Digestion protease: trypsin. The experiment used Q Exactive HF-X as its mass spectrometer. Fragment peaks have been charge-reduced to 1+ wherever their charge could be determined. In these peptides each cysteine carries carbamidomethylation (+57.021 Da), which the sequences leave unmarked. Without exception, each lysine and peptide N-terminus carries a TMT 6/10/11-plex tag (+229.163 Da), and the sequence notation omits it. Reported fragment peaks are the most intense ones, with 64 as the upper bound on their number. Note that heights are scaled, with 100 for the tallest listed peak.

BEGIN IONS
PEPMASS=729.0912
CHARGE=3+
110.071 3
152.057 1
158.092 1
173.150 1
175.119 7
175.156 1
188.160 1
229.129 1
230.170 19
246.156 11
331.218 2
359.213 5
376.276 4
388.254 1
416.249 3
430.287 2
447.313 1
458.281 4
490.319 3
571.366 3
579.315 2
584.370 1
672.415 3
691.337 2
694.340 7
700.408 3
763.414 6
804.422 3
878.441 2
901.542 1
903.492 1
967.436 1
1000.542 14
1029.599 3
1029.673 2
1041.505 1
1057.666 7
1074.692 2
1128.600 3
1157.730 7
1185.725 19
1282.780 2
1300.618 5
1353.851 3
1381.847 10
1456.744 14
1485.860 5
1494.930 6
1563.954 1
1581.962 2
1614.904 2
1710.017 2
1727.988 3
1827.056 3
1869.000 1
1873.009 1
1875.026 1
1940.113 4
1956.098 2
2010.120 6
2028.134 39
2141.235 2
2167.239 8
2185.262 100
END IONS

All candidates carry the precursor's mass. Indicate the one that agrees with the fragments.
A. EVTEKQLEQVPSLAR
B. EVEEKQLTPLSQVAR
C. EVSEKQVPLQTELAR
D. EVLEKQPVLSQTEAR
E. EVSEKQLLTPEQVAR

Candidate D: EVLEKQPVLSQTEAR.

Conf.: 99%
Peak annotations: y1+ 175.119; y2+ 246.156; y6+ 691.337; y7+ 804.422; y8+ 903.492; y9+ 1000.542; y10+ 1128.600; y11+ 1485.860; y12+ 1614.904; y13+ 1727.988; y14+ 1827.056; b1+ 359.213; b2+ 458.281; b3+ 571.366; b4+ 700.408; b5+ 1057.666; b6+ 1185.725; b7+ 1282.780; b8+ 1381.847; b9+ 1494.930; b10+ 1581.962; b11+ 1710.017; b13+ 1940.113; y1-NH3+ 158.092; y2-NH3+ 229.129; b10-H2O+ 1563.954; a1+ 331.218; a2+ 430.287; a4+ 672.415; a5+ 1029.673; a6+ 1157.730; a8+ 1353.851; p+ 2185.262; tag ion 230.170